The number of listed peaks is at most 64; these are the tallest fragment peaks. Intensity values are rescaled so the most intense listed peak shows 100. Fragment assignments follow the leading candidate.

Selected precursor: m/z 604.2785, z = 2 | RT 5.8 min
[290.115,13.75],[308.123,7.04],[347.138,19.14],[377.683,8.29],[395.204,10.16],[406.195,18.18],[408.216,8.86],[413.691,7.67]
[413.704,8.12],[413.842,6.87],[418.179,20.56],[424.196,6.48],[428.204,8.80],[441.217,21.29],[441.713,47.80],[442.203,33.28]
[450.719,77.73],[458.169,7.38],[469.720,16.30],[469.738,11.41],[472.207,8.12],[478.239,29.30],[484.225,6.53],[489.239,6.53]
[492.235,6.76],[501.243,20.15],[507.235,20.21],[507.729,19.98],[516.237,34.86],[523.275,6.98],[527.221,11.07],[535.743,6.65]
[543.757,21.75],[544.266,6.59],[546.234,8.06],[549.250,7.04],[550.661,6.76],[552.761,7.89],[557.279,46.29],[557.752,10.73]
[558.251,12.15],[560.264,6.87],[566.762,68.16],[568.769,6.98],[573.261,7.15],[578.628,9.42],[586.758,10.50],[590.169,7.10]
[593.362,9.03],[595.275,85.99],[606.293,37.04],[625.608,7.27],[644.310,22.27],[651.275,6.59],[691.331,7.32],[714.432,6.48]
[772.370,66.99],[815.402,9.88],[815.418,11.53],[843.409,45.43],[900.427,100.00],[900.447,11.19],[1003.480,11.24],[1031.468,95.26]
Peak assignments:
y3 308.123
y7 651.275
b6 557.279
b7 644.310
b8 772.370
b9 843.409
b10 900.427
b10^2 450.719
b11 1031.468
b11^2 516.237
b12^2 566.762
y3-18 290.115
y4-18 347.138
y5-18 418.179
y6-18 546.234
b8-18^2 377.683
b9-17^2 413.691
b10-18^2 441.713
b10-17^2 442.203
b11-18^2 507.235
b11-17^2 507.729
b12-18^2 557.752
b12-17^2 558.251
precursor-18^2 595.275
ID: GTNRGASQAGMTG
Conf.: 0.99
Share of listed intensity explained: 67%
Backbone bonds with an ion: 7 of 12
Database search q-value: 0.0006
From protein: Transgelin-2 (Tagln2, Q9WVA4)
Organism: Mus musculus
Residues whose order the peaks leave open: G1-A6

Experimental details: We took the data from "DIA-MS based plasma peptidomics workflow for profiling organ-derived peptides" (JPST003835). The sample originates from Mus musculus. Conditions of this sample: material: pancreas; extract: endogenous peptide extract. Protease: none. Instrument for these spectra: timsTOF HT.